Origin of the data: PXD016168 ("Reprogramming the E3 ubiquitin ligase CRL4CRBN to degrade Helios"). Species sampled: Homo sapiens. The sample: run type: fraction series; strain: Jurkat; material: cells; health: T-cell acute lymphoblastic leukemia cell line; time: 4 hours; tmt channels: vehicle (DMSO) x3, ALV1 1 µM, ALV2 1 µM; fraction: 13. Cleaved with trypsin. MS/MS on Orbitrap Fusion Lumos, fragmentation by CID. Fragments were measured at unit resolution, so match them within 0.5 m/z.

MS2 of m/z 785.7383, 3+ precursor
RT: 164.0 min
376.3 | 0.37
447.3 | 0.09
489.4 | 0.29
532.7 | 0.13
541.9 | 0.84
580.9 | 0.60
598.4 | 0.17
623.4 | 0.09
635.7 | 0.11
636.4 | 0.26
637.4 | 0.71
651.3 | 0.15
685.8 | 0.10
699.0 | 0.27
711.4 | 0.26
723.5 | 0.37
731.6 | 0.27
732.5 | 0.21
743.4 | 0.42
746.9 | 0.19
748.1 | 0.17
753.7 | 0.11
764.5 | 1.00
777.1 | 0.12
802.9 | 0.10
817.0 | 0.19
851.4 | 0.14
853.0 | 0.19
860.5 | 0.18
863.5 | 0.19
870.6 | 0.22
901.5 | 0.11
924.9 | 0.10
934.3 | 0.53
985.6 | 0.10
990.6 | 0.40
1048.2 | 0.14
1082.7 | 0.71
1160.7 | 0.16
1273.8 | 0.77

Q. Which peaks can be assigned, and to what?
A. 376.3 = y1 +K(tmt), 489.4 = y2 +L, 636.4 = y3 +M(ox), 723.5 = y4 +S, 870.6 = y5 +F, 985.6 = y6 +D, 1082.7 = y7 +P, 541.9 = y7++, 598.4 = y8++ +L, 711.4 = y10++ +PE, 746.9 = y11++ +A, 853.0 = y13++ +PD, 1048.2 = y16++ +PHR, 699.0 = y16+++, 651.3 = b5, 863.5 = b7 +PD, 1160.7 = b10 +APE, 580.9 = b10++, 1273.8 = b11 +L, 637.4 = b11++, 685.8 = b12++ +P, 743.4 = b13++ +D, 817.0 = b14++ +F, 860.5 = b15++ +S, 934.3 = b16++ +M(ox), 990.6 = b17++ +L, 851.4 = b15-H2O++, 623.4 = a5 or b16+++

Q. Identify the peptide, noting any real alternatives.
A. (ac)-AFPHRPDAPELPDFSM(ox)LK(tmt)
Estimated confidence: very strong, 99%
Alternative assignments: none close

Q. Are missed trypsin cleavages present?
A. It has none.